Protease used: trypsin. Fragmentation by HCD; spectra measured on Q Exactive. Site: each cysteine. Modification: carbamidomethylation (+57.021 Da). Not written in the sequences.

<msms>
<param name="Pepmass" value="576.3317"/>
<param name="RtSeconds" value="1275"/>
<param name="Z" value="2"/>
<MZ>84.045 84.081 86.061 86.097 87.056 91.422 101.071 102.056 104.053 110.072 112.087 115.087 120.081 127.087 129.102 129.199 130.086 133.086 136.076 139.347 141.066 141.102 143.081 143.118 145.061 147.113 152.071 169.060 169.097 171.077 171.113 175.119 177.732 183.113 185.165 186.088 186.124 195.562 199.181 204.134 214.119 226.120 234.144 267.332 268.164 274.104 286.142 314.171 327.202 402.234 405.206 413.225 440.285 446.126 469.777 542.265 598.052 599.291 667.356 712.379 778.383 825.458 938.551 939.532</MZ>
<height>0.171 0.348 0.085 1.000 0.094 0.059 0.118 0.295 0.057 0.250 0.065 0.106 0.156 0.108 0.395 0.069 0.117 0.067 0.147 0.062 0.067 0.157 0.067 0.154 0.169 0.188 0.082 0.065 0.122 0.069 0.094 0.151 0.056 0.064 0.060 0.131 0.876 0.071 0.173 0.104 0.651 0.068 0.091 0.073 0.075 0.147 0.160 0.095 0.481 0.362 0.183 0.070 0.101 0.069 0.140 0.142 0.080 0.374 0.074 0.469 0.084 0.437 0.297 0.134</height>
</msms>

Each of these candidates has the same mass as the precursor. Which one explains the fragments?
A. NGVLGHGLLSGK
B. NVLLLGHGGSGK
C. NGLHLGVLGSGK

Best fit: B
Matching the b and y ions to the spectrum gives 2 for A, 13 for B and 2 for C.

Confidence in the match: 99%
Annotated peaks: 147.113 -> y1, 204.134 -> y2, 405.206 -> y5, 542.265 -> y6, 599.291 -> y7, 712.379 -> y8, 825.458 -> y9, 413.225 -> y9++, 938.551 -> y10, 469.777 -> y10++, 214.119 -> b2, 327.202 -> b3, 440.285 -> b4, 129.102 -> y1-H2O, 130.086 -> y1-NH3, 87.056 -> a1, 186.124 -> a2, 143.118 -> internal-LG-CO, 145.061 -> internal-GS, 171.113 -> internal-LG, 84.081 -> immonium K-NH3, 86.097 -> immonium L/I, 110.072 -> immonium H